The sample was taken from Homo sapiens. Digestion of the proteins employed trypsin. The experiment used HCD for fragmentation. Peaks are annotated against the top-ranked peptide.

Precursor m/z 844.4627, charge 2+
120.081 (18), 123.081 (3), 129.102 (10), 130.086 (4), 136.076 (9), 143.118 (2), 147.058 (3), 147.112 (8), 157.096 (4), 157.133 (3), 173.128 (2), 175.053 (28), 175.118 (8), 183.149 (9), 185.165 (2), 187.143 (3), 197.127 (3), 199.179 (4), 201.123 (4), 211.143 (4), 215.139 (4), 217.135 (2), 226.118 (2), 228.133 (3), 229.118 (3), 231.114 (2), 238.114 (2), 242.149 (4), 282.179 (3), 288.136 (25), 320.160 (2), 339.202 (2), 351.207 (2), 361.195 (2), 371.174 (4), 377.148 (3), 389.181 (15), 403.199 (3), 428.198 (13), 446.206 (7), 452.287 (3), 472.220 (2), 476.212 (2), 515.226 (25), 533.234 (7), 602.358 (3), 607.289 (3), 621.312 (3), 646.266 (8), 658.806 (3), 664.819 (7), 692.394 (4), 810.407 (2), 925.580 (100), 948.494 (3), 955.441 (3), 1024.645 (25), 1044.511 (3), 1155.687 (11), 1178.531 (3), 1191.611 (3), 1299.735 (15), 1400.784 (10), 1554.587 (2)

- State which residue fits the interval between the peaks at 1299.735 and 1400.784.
  The difference is 101.049, which corresponds to threonine (T), residue mass 101.048.

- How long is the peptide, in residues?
  It has 15 residues.

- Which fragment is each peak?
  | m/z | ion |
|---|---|
| 175.118 | y1+ +R |
| 602.358 | y5+ |
| 925.580 | y8+ +PLL |
| 1024.645 | y9+ +V |
| 1155.687 | y10+ +M |
| 1299.735 | y12+ +GS |
| 1400.784 | y13+ +T |
| 175.053 | b1+ +(carb)-M |
| 288.136 | b2+ +I |
| 389.181 | b3+ +T |
| 446.206 | b4+ +G |
| 533.234 | b5+ +S |
| 371.174 | b3-H2O+ |
| 428.198 | b4-H2O+ |
| 515.226 | b5-H2O+ |
| 646.266 | b6-H2O+ |
| 147.058 | a1+ |
| 173.128 | int IS-CO |
| 183.149 | int PL-CO |
| 187.143 | int IT-CO |
| 197.127 | int VP |
| 201.123 | int IS |
| 211.143 | int PL |
| 215.139 | int IT |
| 228.133 | int QV |
| 231.114 | int MV |
| 242.149 | int LQ |
| 377.148 | int TGSM |
| 452.287 | int PLLQ |

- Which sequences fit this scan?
  (carb)-MITGSMVPLLQVISR [99%]

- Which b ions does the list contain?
  b1, b2, b3, b4 and b5.